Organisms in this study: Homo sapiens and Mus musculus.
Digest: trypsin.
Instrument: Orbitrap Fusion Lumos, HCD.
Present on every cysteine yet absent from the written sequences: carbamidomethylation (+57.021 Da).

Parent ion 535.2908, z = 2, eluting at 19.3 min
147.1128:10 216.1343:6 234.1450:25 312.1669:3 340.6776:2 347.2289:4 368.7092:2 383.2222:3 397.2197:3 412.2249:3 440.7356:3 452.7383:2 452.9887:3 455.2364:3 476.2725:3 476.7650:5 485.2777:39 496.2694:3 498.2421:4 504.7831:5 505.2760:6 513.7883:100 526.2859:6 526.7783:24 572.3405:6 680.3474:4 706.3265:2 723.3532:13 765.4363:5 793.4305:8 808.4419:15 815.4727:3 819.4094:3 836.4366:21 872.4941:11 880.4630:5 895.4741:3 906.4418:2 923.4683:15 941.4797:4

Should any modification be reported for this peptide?
Yes, modified as follows: carbamylation on the N-terminus.

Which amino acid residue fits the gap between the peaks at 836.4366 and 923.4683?
Gap 87.0317: serine (S), residue mass 87.0320.

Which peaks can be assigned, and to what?
m/z 485.2777: y9²⁺
m/z 234.1450: y2
m/z 526.7783: p-NH3²⁺
m/z 836.4366: b8
m/z 923.4683: b9
m/z 808.4419: a8
m/z 723.3532: b7
m/z 872.4941: y8
m/z 147.1128: y1
m/z 216.1343: y2-H2O
m/z 526.2859: p-H2O²⁺
m/z 572.3405: y5
m/z 476.7650: y9-NH3²⁺
m/z 498.2421: b5
m/z 347.2289: y3
m/z 815.4727: y7
m/z 895.4741: a9
m/z 476.2725: y9-H2O²⁺
m/z 819.4094: b8-NH3
m/z 906.4418: b9-NH3
m/z 706.3265: b7-NH3

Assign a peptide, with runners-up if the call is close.
1) [Carbamyl]-GPGSRPQISK 90%

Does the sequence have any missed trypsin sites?
No site was missed.

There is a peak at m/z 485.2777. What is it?
The signal at m/z 485.2777 is annotated y9²⁺: the last 9 residues (PGSRPQISK), charge 2+.

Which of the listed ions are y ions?
y1, y2, y3, y5, y7, y8 and y9.